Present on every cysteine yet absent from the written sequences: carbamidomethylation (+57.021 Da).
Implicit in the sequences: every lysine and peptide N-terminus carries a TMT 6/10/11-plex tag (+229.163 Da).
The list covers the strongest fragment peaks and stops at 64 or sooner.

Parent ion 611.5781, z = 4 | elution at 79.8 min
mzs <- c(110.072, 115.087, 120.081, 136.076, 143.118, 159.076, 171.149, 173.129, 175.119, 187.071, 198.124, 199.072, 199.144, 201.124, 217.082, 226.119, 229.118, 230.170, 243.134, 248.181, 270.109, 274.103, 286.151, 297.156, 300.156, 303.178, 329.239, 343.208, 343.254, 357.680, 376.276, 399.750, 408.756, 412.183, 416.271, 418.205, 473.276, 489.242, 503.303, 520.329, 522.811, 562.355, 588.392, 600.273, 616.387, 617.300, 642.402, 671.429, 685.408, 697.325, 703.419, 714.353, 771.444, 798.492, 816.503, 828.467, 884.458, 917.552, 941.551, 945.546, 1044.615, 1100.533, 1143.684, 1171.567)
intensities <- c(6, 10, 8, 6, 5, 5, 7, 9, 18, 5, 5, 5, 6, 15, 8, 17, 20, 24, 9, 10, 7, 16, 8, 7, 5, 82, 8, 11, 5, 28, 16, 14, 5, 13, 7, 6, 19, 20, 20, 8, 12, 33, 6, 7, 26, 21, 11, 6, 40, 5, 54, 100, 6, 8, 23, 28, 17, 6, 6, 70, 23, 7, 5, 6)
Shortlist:
1) VSSLSLEVVEASEGLPQADQR, 0.99
Elemental formula: C101[13C]4H176N27[15N]O38
Precursor mass error: +1.1 ppm
Matched intensity: 77%
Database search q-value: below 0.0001
From protein: Uncharacterized protein (Synpcc7942_0843, Q31PZ5)
Organism: Synechococcus elongatus
Observed mass: 2442.283 Da
Assigned peaks: y6 (714.353) | y2 (303.178) | b7 (945.546) | b5 (703.419) | b5-H2O (685.408) | y6(2+) (357.680) | b4 (616.387) | whole tag (230.170) | b8 (1044.615) | b6 (816.503) | y5 (617.300) | b3 (503.303) | y4 (489.242) | int(EV) (229.118) | y1 (175.119) | int(PQ) (226.119) | y8 (884.458) | int(SEG) (274.103) | int(SL) (201.124) | int(PQAD) (412.183) | int(LE) (243.134) | int(SL-CO) (173.129) | b1 (329.239) | b6-H2O (798.492) | y2-NH3 (286.151) | int(SE) (217.082) | y10 (1100.533) | b2 (416.271) | int(VV-CO) (171.149) | y5-NH3 (600.273) | int(PQA) (297.156) | a4 (588.392) | int(VV) (199.144) | y11 (1171.567) | a7 (917.552) | y3 (418.205) | int(VEA) (300.156) | int(PQ-CO) (198.124) | int(SE-H2O) (199.072) | int(EG) (187.071) | y6-NH3 (697.325) | b9 (1143.684) | int(AS) (159.076)
Probable second peptide in the scan: LIADEGIETVWK (3+), giving y1 (376.276) | y2 (562.355) | b4 (642.402) | b5 (771.444) | b6 (828.467) | b7 (941.551)

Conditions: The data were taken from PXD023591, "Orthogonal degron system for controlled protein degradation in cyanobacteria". The sample under study is from Synechococcus elongatus PCC 7942 = FACHB-805. Experimental condition: strain: PCC 7942; method: TMT labelling, nanoLC-MS/MS Q Exactive HF-X, HCD DDA; mixed conditions: uninduced, 2 h induced, 4 h induced degron system (3 replicates each). The peptides come from proteins digested with trypsin.